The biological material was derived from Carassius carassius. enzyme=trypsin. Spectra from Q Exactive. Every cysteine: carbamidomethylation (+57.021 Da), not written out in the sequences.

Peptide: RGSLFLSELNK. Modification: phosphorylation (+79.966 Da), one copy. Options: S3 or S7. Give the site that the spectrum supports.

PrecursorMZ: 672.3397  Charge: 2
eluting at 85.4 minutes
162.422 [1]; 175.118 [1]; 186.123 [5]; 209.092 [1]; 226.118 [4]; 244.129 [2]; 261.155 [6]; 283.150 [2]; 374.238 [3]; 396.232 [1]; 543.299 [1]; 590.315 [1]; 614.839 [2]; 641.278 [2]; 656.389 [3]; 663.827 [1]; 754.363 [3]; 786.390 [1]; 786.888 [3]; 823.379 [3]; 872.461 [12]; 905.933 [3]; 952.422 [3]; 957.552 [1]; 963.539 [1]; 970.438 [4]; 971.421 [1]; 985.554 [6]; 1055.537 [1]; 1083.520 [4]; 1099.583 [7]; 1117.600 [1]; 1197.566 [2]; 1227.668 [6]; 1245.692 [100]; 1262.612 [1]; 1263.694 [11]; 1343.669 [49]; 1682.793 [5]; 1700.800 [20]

The ion evidence from y5 at 590.315, b5 at 641.278 and b6 at 754.363 matches a modified S3 and not a modification on S7. With the modification at S3, the peptide reads RGS(ph)LFLSELNK.

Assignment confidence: confident
Ions assigned: 1343.669 [prec] | 872.461 [b8-H3PO4] | 1099.583 [b10-H3PO4] | 985.554 [b9-H3PO4] | 261.155 [y2] | 1083.520 [b9] | 970.438 [b8] | 952.422 [b8-H2O] | 374.238 [y3] | 754.363 [b6] | 656.389 [b6-H3PO4] | 823.379 [b7-H2O] | 1197.566 [b10] | 641.278 [b5] | 244.129 [y2-NH3] | 283.150 [b3-H3PO4] | 590.315 [y5] | 963.539 [y8] | 396.232 [b4-H3PO4] | 543.299 [b5-H3PO4] | 663.827 [prec-NH3 2+]